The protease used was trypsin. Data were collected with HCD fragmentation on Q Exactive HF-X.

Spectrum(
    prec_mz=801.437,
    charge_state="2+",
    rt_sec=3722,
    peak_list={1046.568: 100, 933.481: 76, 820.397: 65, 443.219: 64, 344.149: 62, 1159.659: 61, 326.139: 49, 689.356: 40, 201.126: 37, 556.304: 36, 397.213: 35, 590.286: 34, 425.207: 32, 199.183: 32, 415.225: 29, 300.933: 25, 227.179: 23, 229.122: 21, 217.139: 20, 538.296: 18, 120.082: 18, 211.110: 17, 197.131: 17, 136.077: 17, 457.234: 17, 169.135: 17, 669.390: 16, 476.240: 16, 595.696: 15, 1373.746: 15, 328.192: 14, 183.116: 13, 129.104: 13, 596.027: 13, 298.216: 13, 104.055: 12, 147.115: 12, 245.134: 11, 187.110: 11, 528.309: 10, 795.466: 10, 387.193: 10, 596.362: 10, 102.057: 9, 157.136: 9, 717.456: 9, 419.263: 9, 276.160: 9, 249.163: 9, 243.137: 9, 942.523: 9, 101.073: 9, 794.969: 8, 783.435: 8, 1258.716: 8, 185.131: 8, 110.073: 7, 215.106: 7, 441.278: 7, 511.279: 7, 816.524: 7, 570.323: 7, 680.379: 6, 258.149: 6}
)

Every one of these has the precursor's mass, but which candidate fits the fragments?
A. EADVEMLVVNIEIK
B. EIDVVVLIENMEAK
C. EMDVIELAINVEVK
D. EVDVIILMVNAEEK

D fits best. Count of matched b and y ions: 1 for A, 5 for B, 1 for C and 16 for D.

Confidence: high
Explained peaks: 1046.57 y9; 933.48 y8; 820.40 y7; 443.22 b4; 344.15 b3; 1159.66 y10; 326.14 b3-H2O; 689.36 y6; 201.13 a2; 556.30 b5; 590.29 y5; 425.21 b4-H2O; 199.18 II-CO internal; 415.23 a4; 227.18 II internal; 229.12 b2; 217.14 LM-CO internal; 538.30 b5-H2O; 211.11 b2-H2O; 669.39 b6; 476.24 y4; 1373.75 y12; 328.19 DVI internal; 129.10 y1-H2O; 104.06 immonium M; 147.12 y1; 245.13 LM internal; 187.11 VD-CO internal; 528.31 a5; 387.19 y3-H2O; 102.06 a1; 276.16 y2; 1258.72 y11; 215.11 VD internal; 441.28 DVII internal; 258.15 y2-H2O